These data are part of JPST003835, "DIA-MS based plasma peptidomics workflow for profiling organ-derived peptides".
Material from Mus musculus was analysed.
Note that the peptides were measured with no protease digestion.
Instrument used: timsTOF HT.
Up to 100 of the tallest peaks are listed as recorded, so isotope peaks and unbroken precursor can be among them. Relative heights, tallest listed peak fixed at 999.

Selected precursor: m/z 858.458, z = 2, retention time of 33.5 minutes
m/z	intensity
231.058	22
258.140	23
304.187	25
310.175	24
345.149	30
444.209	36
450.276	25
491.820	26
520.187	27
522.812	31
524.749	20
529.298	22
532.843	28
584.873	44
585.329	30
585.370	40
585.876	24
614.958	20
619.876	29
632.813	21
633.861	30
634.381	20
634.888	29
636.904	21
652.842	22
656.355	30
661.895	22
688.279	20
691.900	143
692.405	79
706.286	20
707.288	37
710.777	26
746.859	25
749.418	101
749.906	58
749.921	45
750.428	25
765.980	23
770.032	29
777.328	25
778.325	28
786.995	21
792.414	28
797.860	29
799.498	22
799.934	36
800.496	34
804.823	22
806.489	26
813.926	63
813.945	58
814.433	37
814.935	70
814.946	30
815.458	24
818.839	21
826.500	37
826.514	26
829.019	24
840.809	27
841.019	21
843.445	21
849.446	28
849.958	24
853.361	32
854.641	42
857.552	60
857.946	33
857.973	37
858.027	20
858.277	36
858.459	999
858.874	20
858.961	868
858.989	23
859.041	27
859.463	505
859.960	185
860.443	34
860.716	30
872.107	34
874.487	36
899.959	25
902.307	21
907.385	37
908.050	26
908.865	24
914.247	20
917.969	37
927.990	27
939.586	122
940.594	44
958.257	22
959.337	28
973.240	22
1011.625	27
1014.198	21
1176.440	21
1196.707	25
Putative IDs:
1) [Acetyl]-ATLKEKLIASVADDEA [99%]
Modified residues: acetylation on the N-terminus
Theoretical neutral mass: 1714.8989 Da
Cleavages seen: 9 of 15
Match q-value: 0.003
Source protein: L-lactate dehydrogenase B chain (Ldhb, P16125)
Observed mass: 1714.901 Da
Labelled peaks:
* 310.175 = b3-H2O
* 520.187 = y5
* 585.329 = b5
* 634.381 = b12++
* 634.888 = b12++ 13C
* 688.279 = y7-H2O
* 691.900 = b13++
* 692.405 = b13++ 13C
* 706.286 = y7
* 749.418 = b14++
* 749.921 = b14++ 13C
* 750.428 = b14++ 13C2
* 777.328 = y8
* 813.926 = b15++
* 814.433 = b15++ 13C
* 814.935 = b15++ 13C2
* 826.500 = b7
* 849.446 = precursor-H2O++
* 858.459 = precursor++
* 858.961 = precursor++ 13C
* 859.463 = precursor++ 13C2
* 859.960 = precursor++ 13C3
* 939.586 = b8
* 940.594 = b8 13C
* 1196.707 = b11